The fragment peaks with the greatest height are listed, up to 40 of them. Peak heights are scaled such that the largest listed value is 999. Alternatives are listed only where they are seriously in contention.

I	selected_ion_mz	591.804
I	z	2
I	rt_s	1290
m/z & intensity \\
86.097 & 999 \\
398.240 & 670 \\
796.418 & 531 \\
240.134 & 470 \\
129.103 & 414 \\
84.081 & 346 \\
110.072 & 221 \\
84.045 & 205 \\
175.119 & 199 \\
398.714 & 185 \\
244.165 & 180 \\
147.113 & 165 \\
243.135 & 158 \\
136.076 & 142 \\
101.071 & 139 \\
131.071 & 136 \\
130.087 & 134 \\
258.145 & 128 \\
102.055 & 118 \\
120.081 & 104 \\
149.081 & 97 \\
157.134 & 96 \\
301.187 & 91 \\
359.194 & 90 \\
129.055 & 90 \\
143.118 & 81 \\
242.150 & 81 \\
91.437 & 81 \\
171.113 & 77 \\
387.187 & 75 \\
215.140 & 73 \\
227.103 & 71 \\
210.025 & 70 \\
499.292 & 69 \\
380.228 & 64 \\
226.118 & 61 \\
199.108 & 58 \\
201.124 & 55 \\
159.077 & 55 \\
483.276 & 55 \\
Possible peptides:
#1 GSLEPEATPPGK (confident, 99%)
Elemental formula: C51H83N13O19
Cleavages seen: 6 of 11
Measured neutral mass: 1181.593 Da
Residues whose order the peaks leave open: G1-L3, P5-A7, P10-G11
Fragment matches:
147.113: y1
301.187: y3
398.240: y4
499.292: y5
796.418: y8
398.714: y8++
258.145: b3
387.187: b4
129.103: y1-H2O
130.087: y1-NH3
380.228: y4-H2O
240.134: b3-H2O
359.194: a4
171.113: TP-CO internal
199.108: TP internal
201.124: SL internal
215.140: LE-CO internal
227.103: EP internal
243.135: LE internal
84.045: imm(E-H2O)
84.081: imm(K-NH3)
86.097: imm(L/I)
102.055: imm(E)

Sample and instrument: The sample was obtained from Mus musculus. Recorded for this sample: strain: B16F10; material: cells; genotype: stable expression of TurboID-MFN2; extract: streptavidin pull-down of biotinylated proteins. The proteins were cleaved with trypsin. Spectra were recorded on Q Exactive using HCD fragmentation.